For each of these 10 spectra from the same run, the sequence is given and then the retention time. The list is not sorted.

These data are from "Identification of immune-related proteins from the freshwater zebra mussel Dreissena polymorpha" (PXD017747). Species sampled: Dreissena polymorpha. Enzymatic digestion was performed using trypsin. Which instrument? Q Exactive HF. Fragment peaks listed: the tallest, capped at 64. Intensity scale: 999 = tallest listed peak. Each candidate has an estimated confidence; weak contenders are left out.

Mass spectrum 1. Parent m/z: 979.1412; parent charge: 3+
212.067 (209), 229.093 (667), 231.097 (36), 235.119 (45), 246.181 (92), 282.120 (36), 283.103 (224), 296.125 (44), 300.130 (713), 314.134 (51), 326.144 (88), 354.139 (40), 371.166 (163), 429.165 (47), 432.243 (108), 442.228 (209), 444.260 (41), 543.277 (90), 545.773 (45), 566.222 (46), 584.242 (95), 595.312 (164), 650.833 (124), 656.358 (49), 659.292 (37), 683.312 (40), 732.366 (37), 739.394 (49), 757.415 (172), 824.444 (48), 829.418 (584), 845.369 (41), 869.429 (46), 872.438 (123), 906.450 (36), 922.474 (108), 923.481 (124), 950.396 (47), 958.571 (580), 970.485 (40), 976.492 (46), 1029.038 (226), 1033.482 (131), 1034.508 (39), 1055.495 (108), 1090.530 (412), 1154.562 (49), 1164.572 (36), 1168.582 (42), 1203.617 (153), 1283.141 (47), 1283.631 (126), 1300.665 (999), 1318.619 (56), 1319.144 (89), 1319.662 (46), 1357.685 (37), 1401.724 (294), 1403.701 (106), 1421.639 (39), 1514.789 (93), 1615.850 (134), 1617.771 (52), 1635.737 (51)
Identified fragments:
- 246.181: y2
- 432.243: y4
- 595.312: y5
- 732.366: y6
- 829.418: y7
- 976.492: y8
- 1090.530: y10
- 545.773: y10++
- 1203.617: y11
- 1300.665: y12
- 650.833: y12++
- 1401.724: y13
- 1514.789: y14
- 1615.850: y15
- 1029.038: y19++
- 1283.141: y23++
- 229.093: b2
- 300.130: b3
- 371.166: b4
- 1421.639: b13
- 1635.737: b15
- 1283.631: y12-NH3
- 212.067: b2-NH3
- 282.120: b3-H2O
- 283.103: b3-NH3
- 354.139: b4-NH3
- 231.097: TE internal
- 235.119: PH internal
- 296.125: DPT-H2O internal
- 314.134: DPT internal
- 429.165: DPTD internal
- 442.228: PTDK internal
- 543.277: PTDKT internal
- 584.242: PHYGE internal
- 656.358: PTDKTI internal
- 683.312: PHYGEV internal
Rank 1: NNAATEYDPTDKTITPLGGFPHYGEVK, confident
Eluted at 60.4 min

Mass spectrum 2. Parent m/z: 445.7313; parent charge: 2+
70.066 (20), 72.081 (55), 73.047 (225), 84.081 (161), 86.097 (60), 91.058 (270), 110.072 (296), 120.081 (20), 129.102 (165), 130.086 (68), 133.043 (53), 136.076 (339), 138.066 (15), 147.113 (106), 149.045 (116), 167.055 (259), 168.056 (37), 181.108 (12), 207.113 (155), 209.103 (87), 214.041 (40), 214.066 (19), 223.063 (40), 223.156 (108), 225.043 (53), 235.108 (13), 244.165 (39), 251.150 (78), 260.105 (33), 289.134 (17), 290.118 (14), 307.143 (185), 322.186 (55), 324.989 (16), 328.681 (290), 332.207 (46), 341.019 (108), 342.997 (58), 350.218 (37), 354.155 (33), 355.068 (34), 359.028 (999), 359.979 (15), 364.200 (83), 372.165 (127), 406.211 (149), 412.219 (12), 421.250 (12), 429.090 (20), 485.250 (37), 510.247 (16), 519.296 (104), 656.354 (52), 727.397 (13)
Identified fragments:
- 147.113: y1
- 307.143: y2
- 406.211: y3
- 519.296: y4
- 656.354: y5
- 328.681: y5++
- 727.397: y6
- 364.200: y6++
- 235.108: b2
- 372.165: b3
- 485.250: b4
- 129.102: y1-H2O
- 130.086: y1-NH3
- 289.134: y2-H2O
- 290.118: y2-NH3
- 354.155: b3-H2O
- 207.113: a2
- 322.186: AHI internal
- 350.218: HIV internal
- 510.247: HIVC(cam) internal
- 72.081: immonium V
- 84.081: immonium K-NH3
- 86.097: immonium L/I
- 110.072: immonium H
- 133.043: immonium C(cam)
- 136.076: immonium Y
Rank 1: YAHIVC(cam)K, confident
Eluted at 16.1 min

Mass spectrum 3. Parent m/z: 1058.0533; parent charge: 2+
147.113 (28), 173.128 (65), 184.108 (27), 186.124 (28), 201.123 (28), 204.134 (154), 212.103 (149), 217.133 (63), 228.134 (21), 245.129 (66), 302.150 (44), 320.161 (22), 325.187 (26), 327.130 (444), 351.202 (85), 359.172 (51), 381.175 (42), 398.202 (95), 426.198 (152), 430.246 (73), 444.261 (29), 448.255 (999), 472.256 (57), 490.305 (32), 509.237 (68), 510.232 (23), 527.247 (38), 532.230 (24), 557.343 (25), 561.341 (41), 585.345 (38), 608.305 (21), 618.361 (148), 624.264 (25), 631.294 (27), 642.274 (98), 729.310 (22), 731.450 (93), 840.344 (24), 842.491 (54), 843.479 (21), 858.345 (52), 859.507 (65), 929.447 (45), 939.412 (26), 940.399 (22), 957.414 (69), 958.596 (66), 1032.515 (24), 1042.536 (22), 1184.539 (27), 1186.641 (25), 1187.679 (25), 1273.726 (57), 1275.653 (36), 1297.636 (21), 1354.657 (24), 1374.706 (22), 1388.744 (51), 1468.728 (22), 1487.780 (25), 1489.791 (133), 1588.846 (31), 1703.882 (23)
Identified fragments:
- 147.113: y1
- 204.134: y2
- 351.202: y3
- 448.255: y4
- 561.341: y5
- 618.361: y6
- 731.450: y7
- 859.507: y8
- 1273.726: y12
- 1388.744: y13
- 1489.791: y14
- 1588.846: y15
- 1703.882: y16
- 201.123: b2
- 527.247: b5
- 186.124: y2-H2O
- 430.246: y4-H2O
- 509.237: b5-H2O
- 608.305: b6-H2O
- 173.128: a2
- 184.108: PN-CO internal
- 212.103: PN internal
- 217.133: PF-CO internal
- 228.134: VQ internal
- 245.129: PF internal
- 302.150: PFG internal
- 325.187: LPN internal
- 327.130: PND internal
- 426.198: PNDV internal
- 642.274: PNDVTD internal
Rank 1: SLPNDVTDSEVVQLGIPFGK, confident
Eluted at 80.0 min

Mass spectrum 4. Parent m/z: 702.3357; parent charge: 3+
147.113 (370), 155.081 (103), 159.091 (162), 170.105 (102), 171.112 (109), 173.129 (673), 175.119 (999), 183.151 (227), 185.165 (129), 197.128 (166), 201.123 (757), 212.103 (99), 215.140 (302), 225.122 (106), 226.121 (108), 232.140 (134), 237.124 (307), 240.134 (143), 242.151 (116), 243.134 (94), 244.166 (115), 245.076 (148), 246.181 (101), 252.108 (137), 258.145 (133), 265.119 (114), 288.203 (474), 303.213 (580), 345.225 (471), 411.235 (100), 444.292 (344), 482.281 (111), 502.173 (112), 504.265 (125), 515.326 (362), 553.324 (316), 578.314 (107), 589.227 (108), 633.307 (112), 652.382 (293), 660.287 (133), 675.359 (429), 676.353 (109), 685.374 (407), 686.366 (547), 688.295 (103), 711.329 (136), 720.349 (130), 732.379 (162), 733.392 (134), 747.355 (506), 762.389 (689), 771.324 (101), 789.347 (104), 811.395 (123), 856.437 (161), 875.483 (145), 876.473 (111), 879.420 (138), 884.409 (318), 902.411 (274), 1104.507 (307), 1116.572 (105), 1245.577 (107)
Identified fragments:
- 147.113: y1
- 246.181: y2
- 504.265: y4
- 633.307: y5
- 747.355: y6
- 1104.507: y9
- 589.227: b4
- 688.295: b5
- 789.347: b6
- 902.411: b7
- 1245.577: b10
- 771.324: b6-H2O
- 884.409: b7-H2O
Rank 1: YC(cam)QHVTLVDEINEEEVK, confident
Eluted at 53.6 min

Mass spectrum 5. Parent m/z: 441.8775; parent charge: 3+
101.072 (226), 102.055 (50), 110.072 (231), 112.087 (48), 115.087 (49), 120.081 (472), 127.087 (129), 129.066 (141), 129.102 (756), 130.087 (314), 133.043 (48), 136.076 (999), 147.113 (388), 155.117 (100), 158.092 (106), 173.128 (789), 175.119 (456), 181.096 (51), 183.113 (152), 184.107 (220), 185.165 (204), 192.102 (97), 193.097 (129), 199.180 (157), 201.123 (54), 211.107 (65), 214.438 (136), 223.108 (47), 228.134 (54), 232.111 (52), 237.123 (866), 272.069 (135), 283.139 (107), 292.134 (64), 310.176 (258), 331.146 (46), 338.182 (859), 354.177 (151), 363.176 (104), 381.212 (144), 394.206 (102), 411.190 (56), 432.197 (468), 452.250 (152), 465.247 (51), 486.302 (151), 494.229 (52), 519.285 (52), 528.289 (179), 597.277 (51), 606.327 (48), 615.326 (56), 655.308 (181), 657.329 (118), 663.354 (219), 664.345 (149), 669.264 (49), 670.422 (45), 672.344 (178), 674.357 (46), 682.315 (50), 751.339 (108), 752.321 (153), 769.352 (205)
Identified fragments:
- 147.113: y1
- 310.176: y2
- 381.212: y3
- 615.326: y5
- 672.344: y6
- 129.102: y1-H2O
- 130.087: y1-NH3
- 655.308: y6-NH3
- 237.123: a2
- 363.176: GPHA internal
- 101.072: immonium Q
- 110.072: immonium H
- 133.043: immonium C(cam)
- 136.076: immonium Y
Rank 1: TYQC(cam)VGPHAYK, confident
Eluted at 22.8 min

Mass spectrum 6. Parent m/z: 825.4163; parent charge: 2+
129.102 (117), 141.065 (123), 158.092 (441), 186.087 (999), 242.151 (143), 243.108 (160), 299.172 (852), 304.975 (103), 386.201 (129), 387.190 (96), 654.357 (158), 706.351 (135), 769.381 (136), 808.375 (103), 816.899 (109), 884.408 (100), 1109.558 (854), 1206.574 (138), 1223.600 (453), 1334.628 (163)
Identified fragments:
- 654.357: y5
- 769.381: y6
- 884.408: y7
- 1109.558: y9
- 1223.600: y10
- 186.087: b2
- 299.172: b3
- 129.102: y1-H2O
- 386.201: y3-H2O
- 387.190: y3-NH3
- 1206.574: y10-NH3
- 1334.628: y11-NH3
- 158.092: a2
- 816.899: prec-NH3++
- 242.151: IQ internal
- 243.108: QN internal
- 706.351: PKDDHL internal
Rank 1: NAIQNPKDDHLQEK, confident
Eluted at 18.5 min

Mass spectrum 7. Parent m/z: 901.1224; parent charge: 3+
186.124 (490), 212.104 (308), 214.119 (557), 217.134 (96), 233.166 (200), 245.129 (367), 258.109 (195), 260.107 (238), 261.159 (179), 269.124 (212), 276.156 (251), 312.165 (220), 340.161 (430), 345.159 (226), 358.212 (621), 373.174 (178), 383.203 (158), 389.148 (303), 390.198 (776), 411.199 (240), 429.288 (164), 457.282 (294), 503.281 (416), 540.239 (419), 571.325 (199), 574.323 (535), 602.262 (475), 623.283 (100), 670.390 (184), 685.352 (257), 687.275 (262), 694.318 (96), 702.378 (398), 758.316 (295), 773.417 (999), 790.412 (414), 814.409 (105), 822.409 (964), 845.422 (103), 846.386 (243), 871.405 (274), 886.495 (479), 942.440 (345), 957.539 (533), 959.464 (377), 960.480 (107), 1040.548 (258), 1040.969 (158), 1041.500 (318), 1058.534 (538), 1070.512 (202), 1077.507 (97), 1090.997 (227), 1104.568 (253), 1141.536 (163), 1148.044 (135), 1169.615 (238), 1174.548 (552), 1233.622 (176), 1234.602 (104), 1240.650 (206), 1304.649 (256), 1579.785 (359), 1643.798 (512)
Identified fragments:
- 276.156: y2
- 390.198: y3
- 503.281: y4
- 574.323: y5
- 702.378: y6
- 773.417: y7
- 886.495: y8
- 957.539: y9
- 1104.568: y10
- 1233.622: y11
- 1304.649: y12
- 1643.798: y17
- 822.409: y17++
- 214.119: b2
- 345.159: b3
- 602.262: b5
- 846.386: b7
- 959.464: b8
- 1058.534: b9
- 373.174: y3-NH3
- 685.352: y6-NH3
- 1169.615: y11-CH4SO
- 1240.650: y12-CH4SO
- 790.412: y17-CH4SO++
- 942.440: b8-NH3
- 1041.500: b9-NH3
- 186.124: a2
- 212.104: PGG internal
- 217.134: PF-CO internal
- 233.166: FL-CO internal
- 245.129: PF internal
- 258.109: QE internal
- 260.107: MQ internal
- 261.159: FL internal
- 269.124: PGGG internal
- 340.161: PGGGA internal
- 358.212: PFL internal
- 389.148: MQE internal
- 411.199: PGGGAA internal
- 457.282: PFLV internal
Rank 1: NVMQEPFLVPGGGAAEM(ox)ALAQALNEK, probable
Eluted at 84.8 min

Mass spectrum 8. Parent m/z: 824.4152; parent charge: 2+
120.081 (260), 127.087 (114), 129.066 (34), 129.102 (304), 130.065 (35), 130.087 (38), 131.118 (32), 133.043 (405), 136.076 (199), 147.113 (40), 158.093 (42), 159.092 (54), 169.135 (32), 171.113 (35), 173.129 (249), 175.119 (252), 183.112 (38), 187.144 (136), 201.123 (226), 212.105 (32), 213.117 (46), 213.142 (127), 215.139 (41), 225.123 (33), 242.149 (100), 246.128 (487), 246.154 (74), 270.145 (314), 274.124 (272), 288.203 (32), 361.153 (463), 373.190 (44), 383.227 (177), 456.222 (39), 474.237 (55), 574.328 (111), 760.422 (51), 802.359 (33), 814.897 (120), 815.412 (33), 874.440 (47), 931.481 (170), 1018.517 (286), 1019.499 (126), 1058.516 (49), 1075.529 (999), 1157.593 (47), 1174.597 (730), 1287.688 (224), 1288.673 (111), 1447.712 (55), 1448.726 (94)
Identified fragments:
- 175.119: y1
- 246.154: y2
- 574.328: y6
- 760.422: y7
- 874.440: y8
- 931.481: y9
- 1018.517: y10
- 1075.529: y11
- 1174.597: y12
- 1287.688: y13
- 1447.712: y14
- 201.123: b2
- 361.153: b3
- 474.237: b4
- 158.093: y1-NH3
- 1058.516: y11-NH3
- 1157.593: y12-NH3
- 183.112: b2-H2O
- 456.222: b4-H2O
- 173.129: a2
- 815.412: prec-H2O++
- 246.128: C(cam)I-CO internal
- 274.124: C(cam)I internal
- 373.190: VC(cam)I internal
- 133.043: immonium C(cam)
- 159.092: immonium W
- 1448.726: y14 M+1
Rank 1: TVC(cam)IVGSGNWGSAIAR, confident
Eluted at 64.2 min

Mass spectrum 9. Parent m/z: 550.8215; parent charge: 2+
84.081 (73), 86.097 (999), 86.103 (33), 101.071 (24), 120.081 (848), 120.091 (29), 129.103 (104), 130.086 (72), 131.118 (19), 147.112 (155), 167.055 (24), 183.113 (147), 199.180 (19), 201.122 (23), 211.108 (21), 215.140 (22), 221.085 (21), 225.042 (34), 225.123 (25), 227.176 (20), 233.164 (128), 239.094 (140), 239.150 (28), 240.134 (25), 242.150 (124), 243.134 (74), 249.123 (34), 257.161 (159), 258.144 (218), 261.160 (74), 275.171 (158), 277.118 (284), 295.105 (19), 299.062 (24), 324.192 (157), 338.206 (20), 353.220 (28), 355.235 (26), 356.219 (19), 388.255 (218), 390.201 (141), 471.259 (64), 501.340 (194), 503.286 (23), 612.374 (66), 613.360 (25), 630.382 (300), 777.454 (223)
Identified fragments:
- 147.112: y1
- 275.171: y2
- 388.255: y3
- 501.340: y4
- 630.382: y5
- 777.454: y6
- 211.108: b2
- 324.192: b3
- 471.259: b4
- 129.103: y1-H2O
- 130.086: y1-NH3
- 257.161: y2-H2O
- 258.144: y2-NH3
- 612.374: y5-H2O
- 613.360: y5-NH3
- 183.113: a2
- 199.180: IL-CO internal
- 215.140: EI-CO internal
- 225.123: EI-H2O internal
- 227.176: IL internal
- 233.164: LF-CO internal
- 242.150: LQ internal
- 243.134: EI internal
- 249.123: FE-CO internal
- 261.160: LF internal
- 277.118: FE internal
- 338.206: EIL-H2O internal
- 355.235: ILQ internal
- 356.219: EIL internal
- 390.201: LFE internal
- 503.286: LFEI internal
- 84.081: immonium K-NH3
- 86.097: immonium L/I
- 101.071: immonium Q
- 120.081: immonium F
Rank 1: (pyro)-QVLFEILQK, confident
Eluted at 89.8 min

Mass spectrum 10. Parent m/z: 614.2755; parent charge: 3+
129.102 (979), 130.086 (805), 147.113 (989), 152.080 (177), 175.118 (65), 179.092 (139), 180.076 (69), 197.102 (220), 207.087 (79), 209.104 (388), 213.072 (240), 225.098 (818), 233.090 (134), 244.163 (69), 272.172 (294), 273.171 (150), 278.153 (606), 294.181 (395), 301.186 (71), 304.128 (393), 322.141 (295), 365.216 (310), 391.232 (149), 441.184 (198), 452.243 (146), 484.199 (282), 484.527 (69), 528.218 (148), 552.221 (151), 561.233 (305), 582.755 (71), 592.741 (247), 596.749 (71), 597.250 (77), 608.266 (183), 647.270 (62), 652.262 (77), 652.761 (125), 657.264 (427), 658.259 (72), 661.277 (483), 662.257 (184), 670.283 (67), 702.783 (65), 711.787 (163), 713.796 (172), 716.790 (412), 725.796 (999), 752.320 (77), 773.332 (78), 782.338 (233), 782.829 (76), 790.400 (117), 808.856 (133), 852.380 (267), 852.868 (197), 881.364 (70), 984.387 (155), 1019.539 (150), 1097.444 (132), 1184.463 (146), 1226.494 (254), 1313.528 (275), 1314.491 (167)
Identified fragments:
- 147.113: y1
- 278.153: y2
- 391.232: y3
- 808.856: y13++
- 852.380: y14++
- 225.098: b2
- 984.387: b8
- 561.233: b9++
- 596.749: b10++
- 661.277: b11++
- 725.796: b12++
- 782.338: b13++
- 129.102: y1-H2O
- 130.086: y1-NH3
- 207.087: b2-H2O
- 552.221: b9-H2O++
- 652.262: b11-H2O++
- 652.761: b11-NH3++
- 716.790: b12-H2O++
- 773.332: b13-H2O++
- 197.102: a2
- 608.266: prec-H2O+++
- 209.104: HA internal
- 597.250: b10++ M+1
Rank 1: HSSEEEREHAEELMK, confident
Eluted at 22.2 min